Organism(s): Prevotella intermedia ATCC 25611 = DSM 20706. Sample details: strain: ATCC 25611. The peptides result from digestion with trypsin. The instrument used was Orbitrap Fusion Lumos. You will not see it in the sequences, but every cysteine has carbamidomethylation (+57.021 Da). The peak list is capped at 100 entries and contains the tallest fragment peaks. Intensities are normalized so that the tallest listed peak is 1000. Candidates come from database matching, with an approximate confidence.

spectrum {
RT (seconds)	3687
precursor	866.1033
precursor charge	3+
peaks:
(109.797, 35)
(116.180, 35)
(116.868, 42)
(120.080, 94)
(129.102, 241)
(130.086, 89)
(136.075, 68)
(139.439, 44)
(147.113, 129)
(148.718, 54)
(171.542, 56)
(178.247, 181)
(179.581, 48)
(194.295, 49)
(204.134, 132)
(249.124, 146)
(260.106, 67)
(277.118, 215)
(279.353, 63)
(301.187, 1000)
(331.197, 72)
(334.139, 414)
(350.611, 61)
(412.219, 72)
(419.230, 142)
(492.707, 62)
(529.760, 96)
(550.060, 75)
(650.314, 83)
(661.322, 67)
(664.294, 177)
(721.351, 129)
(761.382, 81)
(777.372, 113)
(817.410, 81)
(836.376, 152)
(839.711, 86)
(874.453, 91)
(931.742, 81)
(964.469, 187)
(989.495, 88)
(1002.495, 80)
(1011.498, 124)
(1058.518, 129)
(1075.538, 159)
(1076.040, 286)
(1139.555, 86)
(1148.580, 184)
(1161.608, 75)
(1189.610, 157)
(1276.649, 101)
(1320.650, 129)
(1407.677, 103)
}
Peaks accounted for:
147.113	y1
204.134	y2
301.187	y3
650.314	y6
721.351	y7
836.376	y8
964.469	y9
1276.649	y12
1011.498	y19++
1075.538	y20++
277.118	b2
334.139	b3
761.382	b7
989.495	b9
1189.610	b11
1320.650	b12
129.102	y1-H2O
130.086	y1-NH3
412.219	y4-H2O
1058.518	b10-H2O
529.760	b10-H2O++
1139.555	b21-H2O++
249.124	a2
1161.608	a11
260.106	internal-MQ
120.080	immonium F
136.075	immonium Y
1076.040	y20++ 13C
Proposed sequence: FEGIKDALDSIMQAIKDAGYEPGK
How sure: 99%
Chemical formula: C115H182N28O38S; Precursor mass error: -0.4 ppm; Backbone bonds with an ion: 15 of 23; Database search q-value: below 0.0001; Source protein: Enolase (eno, A0A2A6EF08); Position in protein: 211-234; Taxon: Prevotella intermedia; Observed mass: 2595.288 Da; Order taken from the database: F1-E2, D6-A7, L8-D9, S10-I11, Q13-I15, G19-E21